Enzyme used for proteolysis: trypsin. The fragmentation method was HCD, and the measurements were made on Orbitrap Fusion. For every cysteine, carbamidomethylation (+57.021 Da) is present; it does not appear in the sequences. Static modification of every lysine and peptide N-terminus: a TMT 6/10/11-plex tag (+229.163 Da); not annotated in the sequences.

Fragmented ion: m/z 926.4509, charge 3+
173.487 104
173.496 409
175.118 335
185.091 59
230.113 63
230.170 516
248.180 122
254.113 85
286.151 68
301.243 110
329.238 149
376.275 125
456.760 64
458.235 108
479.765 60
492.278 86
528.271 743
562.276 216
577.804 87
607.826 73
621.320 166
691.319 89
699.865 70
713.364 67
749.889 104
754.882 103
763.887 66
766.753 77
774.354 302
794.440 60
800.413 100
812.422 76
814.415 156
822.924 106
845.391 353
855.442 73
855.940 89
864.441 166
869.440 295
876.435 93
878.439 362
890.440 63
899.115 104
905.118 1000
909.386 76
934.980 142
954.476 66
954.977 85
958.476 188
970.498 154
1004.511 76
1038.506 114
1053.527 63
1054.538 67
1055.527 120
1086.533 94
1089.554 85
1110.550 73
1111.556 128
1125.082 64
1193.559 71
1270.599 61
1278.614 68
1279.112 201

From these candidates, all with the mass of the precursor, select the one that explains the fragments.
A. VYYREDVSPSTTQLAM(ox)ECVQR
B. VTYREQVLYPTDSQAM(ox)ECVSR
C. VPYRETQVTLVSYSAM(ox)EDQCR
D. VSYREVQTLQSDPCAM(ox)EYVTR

The answer is A, VYYREDVSPSTTQLAM(ox)ECVQR.

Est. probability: 99%
Interpreted peaks:
- y(1), 175.12
- cleaved tag, 230.17
- y(2)-NH3, 286.15
- a(1), 301.24
- b(1), 329.24
- b(6)^2, 528.27
- y(4), 562.28
- b(7)^2, 577.80
- b(8)^2, 621.32
- y(5), 691.32
- b(10)^2, 713.36
- b(11)-H2O^2, 754.88
- b(11)^2, 763.89
- y(6)-CH4SO, 774.35
- b(4)-NH3, 794.44
- b(12)^2, 814.42
- y(7)-CH4SO, 845.39
- b(13)-H2O^2, 869.44
- b(13)^2, 878.44
- precursor-CH4SO^3, 905.12
- y(7), 909.39
- b(14)^2, 934.98
- y(8)-CH4SO, 958.48
- b(15)^2, 970.50
- b(6)-NH3, 1038.51
- b(6), 1055.53
- y(9)-CH4SO, 1086.53